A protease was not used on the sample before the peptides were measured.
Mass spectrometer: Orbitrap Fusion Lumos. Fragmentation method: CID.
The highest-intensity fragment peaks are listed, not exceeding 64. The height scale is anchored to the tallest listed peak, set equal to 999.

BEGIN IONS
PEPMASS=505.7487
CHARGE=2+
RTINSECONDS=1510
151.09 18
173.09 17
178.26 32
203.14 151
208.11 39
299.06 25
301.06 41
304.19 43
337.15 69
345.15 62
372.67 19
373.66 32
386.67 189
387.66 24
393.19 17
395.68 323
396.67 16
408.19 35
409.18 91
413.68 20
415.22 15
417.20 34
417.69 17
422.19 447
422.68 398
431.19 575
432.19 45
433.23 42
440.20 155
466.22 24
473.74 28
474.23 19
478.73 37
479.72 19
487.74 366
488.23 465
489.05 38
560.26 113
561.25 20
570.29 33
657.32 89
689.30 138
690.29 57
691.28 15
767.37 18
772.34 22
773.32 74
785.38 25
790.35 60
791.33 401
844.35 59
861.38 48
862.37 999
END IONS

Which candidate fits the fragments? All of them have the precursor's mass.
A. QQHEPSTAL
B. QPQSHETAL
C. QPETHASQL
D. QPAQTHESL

(B)
Matched b and y fragment ions: 3 for A, 8 for B, 3 for C and 3 for D.

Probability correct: 99%
Peak labels: {"173.09": "internal TA", "203.14": "y2", "208.11": "b2-H2O", "304.19": "y3", "337.15": "b3-NH3", "345.15": "b6-H2O^2", "393.19": "y7^2", "395.68": "b7-H2O^2", "415.22": "y4-H2O", "431.19": "b8-H2O^2", "433.23": "y4", "440.20": "b8^2", "560.26": "b5-H2O", "570.29": "y5", "657.32": "y6", "689.30": "b6-H2O", "767.37": "y7-H2O", "785.38": "y7", "790.35": "b7-H2O", "791.33": "b7-NH3", "861.38": "b8-H2O", "862.37": "b8-NH3"}